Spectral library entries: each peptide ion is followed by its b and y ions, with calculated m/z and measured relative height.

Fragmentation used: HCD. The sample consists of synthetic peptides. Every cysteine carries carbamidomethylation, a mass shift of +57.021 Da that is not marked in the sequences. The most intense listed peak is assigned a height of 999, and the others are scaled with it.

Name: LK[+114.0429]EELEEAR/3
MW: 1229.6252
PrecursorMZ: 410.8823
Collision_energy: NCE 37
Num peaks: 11
175.119 849 y1
243.140 80 b3++
246.156 709 y2
356.229 110 b2
375.199 879 y3
485.272 230 b3
504.241 999 y4
614.314 140 b4
617.325 240 y5
746.368 70 y6
875.411 70 y7

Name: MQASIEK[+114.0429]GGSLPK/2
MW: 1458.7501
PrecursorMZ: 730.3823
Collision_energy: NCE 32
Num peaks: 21
147.113 80 y1
244.166 759 y2
260.106 979 b2
331.143 390 b3
357.250 60 y3
418.175 150 b4
444.282 50 y4
501.303 70 y5
531.260 30 b5
558.325 450 y6
565.314 50 y10++
600.833 80 y11++
664.862 30 y12++
800.462 340 y7
902.440 40 b7
929.505 629 y8
1042.589 300 y9
1129.621 679 y10
1200.658 999 y11
1216.599 60 b11
1328.717 30 y12

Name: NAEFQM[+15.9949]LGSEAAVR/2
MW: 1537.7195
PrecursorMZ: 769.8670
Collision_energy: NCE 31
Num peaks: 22
175.119 150 y1
186.087 509 b2
274.187 100 y2
315.130 529 b3
345.224 110 y3
416.262 170 y4
462.198 100 b4
539.271 60 y10++
545.304 90 y5
590.257 50 b5
612.806 80 y11++
632.336 190 y6
677.327 20 y12++
689.358 999 y7
712.846 20 y13++
737.292 60 b6
802.442 569 y8
850.376 20 b7
949.477 450 y9
1077.536 310 y10
1224.604 280 y11
1353.647 70 y12

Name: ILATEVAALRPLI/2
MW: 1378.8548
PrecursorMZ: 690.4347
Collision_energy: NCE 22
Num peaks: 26
227.175 390 b2
245.186 10 y2
298.213 190 b3
342.239 999 y3
399.260 100 b4
498.340 559 y4
519.819 170 b10++
528.303 180 b5
541.832 20 y10++
568.345 80 b11++
577.351 30 y11++
611.424 280 y5
624.887 90 b12++
627.371 200 b6
633.893 20 y12++
682.461 390 y6
698.408 130 b7
753.498 549 y7
769.445 150 b8
852.567 290 y8
882.529 130 b9
981.609 130 y9
1038.631 559 b10
1082.657 150 y10
1153.694 240 y11
1266.778 10 y12

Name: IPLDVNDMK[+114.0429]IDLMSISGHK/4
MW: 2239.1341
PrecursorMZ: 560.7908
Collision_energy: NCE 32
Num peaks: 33
147.113 110 y1
211.144 190 b2
284.172 70 y2
314.674 80 y6++
324.228 50 b3
341.193 80 y3
380.195 40 y7++
428.225 649 y4
439.255 90 b4
448.243 60 y11+++
491.923 50 y12+++
494.250 60 y9++
538.324 100 b5
541.309 270 y5
550.792 110 y10++
570.790 40 b9++
628.341 999 y6
652.366 70 b6
671.861 180 y11++
684.845 210 b11++
709.691 60 y18+++
737.381 60 y12++
741.387 230 b12++
759.382 350 y7
767.393 170 b7
794.895 80 y13++
851.916 60 y14++
872.466 140 y8
898.434 70 b8
958.964 80 y16++
987.493 230 y9
1100.577 130 y10
1140.572 50 b9

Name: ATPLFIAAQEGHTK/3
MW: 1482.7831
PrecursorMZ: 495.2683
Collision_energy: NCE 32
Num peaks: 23
147.113 90 y1
173.092 649 b2
221.624 20 y4++
248.160 170 y2
286.145 20 y5++
350.175 60 y6++
383.229 10 b4
385.219 140 y3
385.693 100 y7++
421.212 110 y8++
442.241 430 y4
477.754 110 y9++
530.297 20 b5
551.288 230 y10++
571.283 619 y5
607.830 80 y11++
656.356 220 y12++
699.342 310 y6
770.379 539 y7
841.416 999 y8
954.500 370 y9
1101.569 400 y10
1214.653 70 y11

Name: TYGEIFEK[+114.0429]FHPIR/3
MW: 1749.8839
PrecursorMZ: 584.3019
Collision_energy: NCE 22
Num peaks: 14
175.119 10 y1
265.118 150 b2
322.140 20 b3
385.256 40 y3
451.182 40 b4
456.264 20 y6++
520.785 40 y7++
522.315 10 y4
564.266 10 b5
594.320 140 y8++
650.862 160 y9++
715.383 50 y10++
743.894 999 y11++
825.425 50 y12++

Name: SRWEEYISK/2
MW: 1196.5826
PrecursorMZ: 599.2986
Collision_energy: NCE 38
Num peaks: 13
147.113 240 y1
234.145 470 y2
244.140 80 b2
344.656 20 b5++
347.229 40 y3
430.220 30 b3
510.292 20 y4
559.262 180 b4
639.335 10 y5
688.305 999 b5
851.368 759 b6
964.452 130 b7
1051.484 50 b8

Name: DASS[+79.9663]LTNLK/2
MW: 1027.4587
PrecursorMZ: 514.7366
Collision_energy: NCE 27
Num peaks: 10
147.113 320 y1
187.071 999 b2
260.197 140 y2
274.103 130 b3
374.240 170 y3
421.705 200 y7++
475.287 569 y4
588.372 240 y5
755.370 310 y6
842.402 500 y7

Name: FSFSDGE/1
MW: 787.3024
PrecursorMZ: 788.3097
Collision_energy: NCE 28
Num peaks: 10
148.060 60 y1
205.082 280 y2
235.108 490 b2
320.109 220 y3
382.176 200 b3
407.141 789 y4
469.208 440 b4
554.209 999 y5
584.235 799 b5
641.257 300 b6

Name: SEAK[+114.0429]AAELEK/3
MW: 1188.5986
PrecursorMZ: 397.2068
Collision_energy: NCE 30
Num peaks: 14
147.113 400 y1
217.082 849 b2
265.632 40 b4++
276.155 320 y2
288.119 100 b3
389.239 400 y3
451.751 130 y7++
487.269 100 y8++
518.282 340 y4
530.257 40 b4
589.319 490 y5
601.294 30 b5
660.356 999 y6
902.494 30 y7